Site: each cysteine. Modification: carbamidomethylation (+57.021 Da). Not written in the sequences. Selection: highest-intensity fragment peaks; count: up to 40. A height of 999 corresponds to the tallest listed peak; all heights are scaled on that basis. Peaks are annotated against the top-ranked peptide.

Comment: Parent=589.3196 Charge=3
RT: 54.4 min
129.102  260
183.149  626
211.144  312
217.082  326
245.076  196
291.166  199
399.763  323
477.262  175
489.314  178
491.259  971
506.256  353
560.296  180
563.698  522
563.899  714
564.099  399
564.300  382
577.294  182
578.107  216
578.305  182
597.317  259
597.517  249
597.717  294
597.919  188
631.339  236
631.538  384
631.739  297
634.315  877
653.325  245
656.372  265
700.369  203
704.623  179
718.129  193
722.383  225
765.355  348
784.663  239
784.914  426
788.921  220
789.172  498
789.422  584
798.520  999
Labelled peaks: y1-H2O (129.102); a2 (217.082); b2 (245.076); y7^2 (399.763); y4 (489.314); y13^2 (656.372); y7 (798.520)
Peptide candidates:
* DEPIAN[Deamidated]GQAAPIVVSRK [65%]
Measured neutral mass: 1764.937 Da

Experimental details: Taxonomy: Trichoplusia ni. Protein cleavage by trypsin. The instrument was Orbitrap Exploris 480, and the fragmentation method was HCD.